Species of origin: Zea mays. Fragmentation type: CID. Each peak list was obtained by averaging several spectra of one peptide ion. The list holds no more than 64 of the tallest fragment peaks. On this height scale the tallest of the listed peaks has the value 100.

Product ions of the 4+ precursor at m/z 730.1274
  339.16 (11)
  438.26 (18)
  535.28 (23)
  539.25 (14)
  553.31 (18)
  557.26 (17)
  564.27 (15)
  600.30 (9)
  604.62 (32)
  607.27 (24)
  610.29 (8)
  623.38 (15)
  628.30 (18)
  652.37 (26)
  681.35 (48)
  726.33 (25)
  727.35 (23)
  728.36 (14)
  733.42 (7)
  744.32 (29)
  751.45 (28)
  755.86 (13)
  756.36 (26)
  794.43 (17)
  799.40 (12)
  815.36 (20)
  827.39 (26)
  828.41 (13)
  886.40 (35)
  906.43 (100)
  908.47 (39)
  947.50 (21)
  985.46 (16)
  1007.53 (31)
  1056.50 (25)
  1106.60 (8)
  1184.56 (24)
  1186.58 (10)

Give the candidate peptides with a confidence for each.
- EAGVPAGVLNVVPGFGPTAGAAVAAHMDVDK (confidence 99%)

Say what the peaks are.
339.16 → b4-H2O+
438.26 → internal-PAGVL
557.26 → internal-PGFGPT
564.27 → y11++
604.62 → y19+++
607.27 → y5+
628.30 → y13++
681.35 → b8+
727.35 → y15++
744.32 → y6+
755.86 → y16++
794.43 → b9+
815.36 → y7+
886.40 → y8+
906.43 → y19++
908.47 → b10+
985.46 → y9+
1007.53 → b11+
1056.50 → y10+
1106.60 → b12+
1184.56 → y12+

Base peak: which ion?
It is y19++ at m/z 906.43: the last 19 residues (PGFGPTAGAAVAAHMDVDK), charge 2+.

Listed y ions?
y5, y6, y7, y8, y9, y10, y11, y12, y13, y15, y16 and y19.

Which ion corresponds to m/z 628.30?
The annotation at m/z 628.30 is y13++, which stands for the last 13 residues (AGAAVAAHMDVDK), charge 2+.

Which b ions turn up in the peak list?
b8, b9, b10, b11 and b12.